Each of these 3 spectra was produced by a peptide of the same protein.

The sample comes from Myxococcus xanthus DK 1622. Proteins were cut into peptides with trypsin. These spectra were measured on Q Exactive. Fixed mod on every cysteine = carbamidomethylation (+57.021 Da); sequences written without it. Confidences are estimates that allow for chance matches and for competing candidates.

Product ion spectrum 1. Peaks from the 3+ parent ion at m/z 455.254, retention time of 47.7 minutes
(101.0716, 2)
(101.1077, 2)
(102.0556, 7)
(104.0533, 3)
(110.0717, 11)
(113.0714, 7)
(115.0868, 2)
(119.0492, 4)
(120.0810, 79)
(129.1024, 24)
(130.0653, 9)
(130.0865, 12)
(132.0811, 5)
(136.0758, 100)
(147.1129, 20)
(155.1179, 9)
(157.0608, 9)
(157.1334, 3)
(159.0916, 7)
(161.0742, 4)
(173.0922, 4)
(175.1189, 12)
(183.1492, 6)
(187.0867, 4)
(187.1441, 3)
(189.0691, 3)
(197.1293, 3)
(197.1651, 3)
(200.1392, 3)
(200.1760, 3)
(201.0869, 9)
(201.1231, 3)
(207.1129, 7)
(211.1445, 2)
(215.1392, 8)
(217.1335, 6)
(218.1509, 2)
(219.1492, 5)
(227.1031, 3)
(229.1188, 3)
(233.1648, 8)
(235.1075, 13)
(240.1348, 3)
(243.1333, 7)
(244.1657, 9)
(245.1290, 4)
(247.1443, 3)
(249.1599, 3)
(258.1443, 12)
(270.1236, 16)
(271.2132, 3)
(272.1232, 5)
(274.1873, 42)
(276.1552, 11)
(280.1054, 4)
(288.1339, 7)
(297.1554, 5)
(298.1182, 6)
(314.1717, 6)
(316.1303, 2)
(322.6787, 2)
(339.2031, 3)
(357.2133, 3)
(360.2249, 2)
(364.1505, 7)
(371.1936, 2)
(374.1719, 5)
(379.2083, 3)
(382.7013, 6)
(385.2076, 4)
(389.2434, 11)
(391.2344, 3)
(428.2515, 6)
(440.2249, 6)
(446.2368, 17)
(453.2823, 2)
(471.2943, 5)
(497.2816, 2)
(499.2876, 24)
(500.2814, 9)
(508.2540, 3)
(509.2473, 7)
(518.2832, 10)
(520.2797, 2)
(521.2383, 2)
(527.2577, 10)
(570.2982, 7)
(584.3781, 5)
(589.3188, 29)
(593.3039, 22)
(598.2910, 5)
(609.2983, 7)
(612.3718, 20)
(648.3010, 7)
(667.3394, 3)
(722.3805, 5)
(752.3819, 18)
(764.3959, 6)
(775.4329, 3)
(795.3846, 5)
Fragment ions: 147.1129 -> y1, 276.1552 -> y2, 389.2434 -> y3, 518.2832 -> y4, 589.3188 -> y5, 752.3819 -> y6, 357.2133 -> b3, 428.2515 -> b4, 499.2876 -> b5, 612.3718 -> b6, 775.4329 -> b7, 129.1024 -> y1-H2O, 130.0865 -> y1-NH3, 258.1443 -> y2-H2O, 211.1445 -> b2-NH3, 339.2031 -> b3-H2O, 101.1077 -> a1, 200.1760 -> a2, 471.2943 -> a5, 584.3781 -> a6, 272.1232 -> EAA internal, 314.1717 -> AEL internal, 364.1505 -> YAE internal, 371.1936 -> VEAA internal, 385.2076 -> EAAL internal, 102.0556 -> imm E, 136.0758 -> imm Y
Candidate: KVEAALYAELEK, 0.99

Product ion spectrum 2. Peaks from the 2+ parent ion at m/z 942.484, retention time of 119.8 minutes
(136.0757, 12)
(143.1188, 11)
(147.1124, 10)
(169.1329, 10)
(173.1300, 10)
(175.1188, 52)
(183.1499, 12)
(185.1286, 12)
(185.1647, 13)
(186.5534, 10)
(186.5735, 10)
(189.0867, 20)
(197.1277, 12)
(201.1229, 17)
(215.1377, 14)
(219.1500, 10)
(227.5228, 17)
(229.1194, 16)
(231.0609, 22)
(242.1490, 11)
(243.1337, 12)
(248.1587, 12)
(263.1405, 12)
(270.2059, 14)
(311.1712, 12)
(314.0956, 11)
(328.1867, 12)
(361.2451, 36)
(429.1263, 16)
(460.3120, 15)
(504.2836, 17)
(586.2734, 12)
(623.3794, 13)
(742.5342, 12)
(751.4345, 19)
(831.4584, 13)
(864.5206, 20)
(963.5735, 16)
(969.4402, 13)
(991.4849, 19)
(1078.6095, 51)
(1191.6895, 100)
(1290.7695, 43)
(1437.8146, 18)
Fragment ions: 147.1124 -> y1, 248.1587 -> y2, 361.2451 -> y3, 460.3120 -> y4, 623.3794 -> y5, 751.4345 -> y6, 864.5206 -> y7, 963.5735 -> y8, 1078.6095 -> y9, 1191.6895 -> y10, 1290.7695 -> y11, 1437.8146 -> y12, 231.0609 -> b2, 429.1263 -> b4-H2O, 197.1277 -> LT-H2O internal, 201.1229 -> LD-CO internal, 215.1377 -> LT internal, 229.1194 -> LD internal, 242.1490 -> IQ internal, 263.1405 -> YV internal, 328.1867 -> VLD internal, 504.2836 -> VIQY internal, 136.0757 -> imm Y
Candidate: DDDTFVLDVIQYVLTK, 0.99

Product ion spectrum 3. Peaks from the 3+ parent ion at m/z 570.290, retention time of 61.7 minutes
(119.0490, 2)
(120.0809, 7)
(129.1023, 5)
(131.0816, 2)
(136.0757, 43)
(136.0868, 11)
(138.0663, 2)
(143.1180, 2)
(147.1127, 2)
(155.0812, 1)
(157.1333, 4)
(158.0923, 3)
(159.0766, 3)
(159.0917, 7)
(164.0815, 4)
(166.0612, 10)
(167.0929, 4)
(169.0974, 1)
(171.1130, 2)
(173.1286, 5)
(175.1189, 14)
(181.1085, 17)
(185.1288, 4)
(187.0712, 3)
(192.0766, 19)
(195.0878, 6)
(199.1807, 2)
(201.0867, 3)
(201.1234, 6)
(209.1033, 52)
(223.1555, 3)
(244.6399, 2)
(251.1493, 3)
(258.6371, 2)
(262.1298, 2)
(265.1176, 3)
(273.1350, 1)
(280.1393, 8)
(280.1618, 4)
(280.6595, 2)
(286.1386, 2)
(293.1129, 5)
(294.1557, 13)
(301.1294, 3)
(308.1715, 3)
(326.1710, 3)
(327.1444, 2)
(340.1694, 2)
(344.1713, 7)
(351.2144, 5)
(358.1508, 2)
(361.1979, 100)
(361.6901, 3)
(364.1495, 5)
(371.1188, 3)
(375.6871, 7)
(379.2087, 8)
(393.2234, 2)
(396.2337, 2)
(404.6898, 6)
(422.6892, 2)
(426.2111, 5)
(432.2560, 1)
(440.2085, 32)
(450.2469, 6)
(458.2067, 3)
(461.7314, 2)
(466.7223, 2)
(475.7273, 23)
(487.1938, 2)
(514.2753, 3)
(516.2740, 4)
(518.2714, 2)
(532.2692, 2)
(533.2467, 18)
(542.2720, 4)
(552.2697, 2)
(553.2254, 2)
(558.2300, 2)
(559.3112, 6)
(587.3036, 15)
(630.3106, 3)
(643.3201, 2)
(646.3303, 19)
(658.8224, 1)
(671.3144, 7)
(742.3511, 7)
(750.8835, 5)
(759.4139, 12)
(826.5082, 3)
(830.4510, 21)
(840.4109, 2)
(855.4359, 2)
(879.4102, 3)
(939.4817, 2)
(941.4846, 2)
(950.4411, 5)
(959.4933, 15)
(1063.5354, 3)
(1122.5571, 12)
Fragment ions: 175.1189 -> y1, 361.1979 -> y2, 533.2467 -> y4, 646.3303 -> y5, 759.4139 -> y6, 830.4510 -> y7, 959.4933 -> y8, 1122.5571 -> y9, 630.3106 -> y10++, 658.8224 -> y11++, 750.8835 -> y13++, 209.1033 -> b2, 280.1393 -> b3, 393.2234 -> b4, 450.2469 -> b5, 587.3036 -> b6, 294.1557 -> b6++, 375.6871 -> b7++, 879.4102 -> b8, 440.2085 -> b8++, 950.4411 -> b9, 475.7273 -> b9++, 1063.5354 -> b10, 532.2692 -> b10++, 158.0923 -> y1-NH3, 344.1713 -> y2-NH3, 941.4846 -> y8-H2O, 262.1298 -> b3-H2O, 466.7223 -> b9-H2O++, 181.1085 -> a2, 559.3112 -> a6, 143.1180 -> LG-CO internal, 157.1333 -> AL-CO internal, 167.0929 -> GH-CO internal, 171.1130 -> LG internal, 185.1288 -> AL internal, 195.0878 -> GH internal, 201.0867 -> EA internal, 265.1176 -> YE-CO internal, 273.1350 -> HY-CO internal, 286.1386 -> LGD internal, 293.1129 -> YE internal, 301.1294 -> HY internal, 308.1715 -> LGH internal, 358.1508 -> GHY internal, 364.1495 -> YEA internal, 379.2087 -> HALG internal, 487.1938 -> GHYE internal, 136.0757 -> imm Y, 159.0917 -> imm W
Candidate: AHALGHYEALLGDWR, 0.99

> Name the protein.
Peptidase, M16 (Pitrilysin) family (MXAN_3712, Q1D625).

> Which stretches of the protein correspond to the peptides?
DDDTFVLDVIQYVLTK (275-290), KVEAALYAELEK (337-348), AHALGHYEALLGDWR (381-395).

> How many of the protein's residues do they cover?
Sequence coverage is 10% (43 of 437 residues).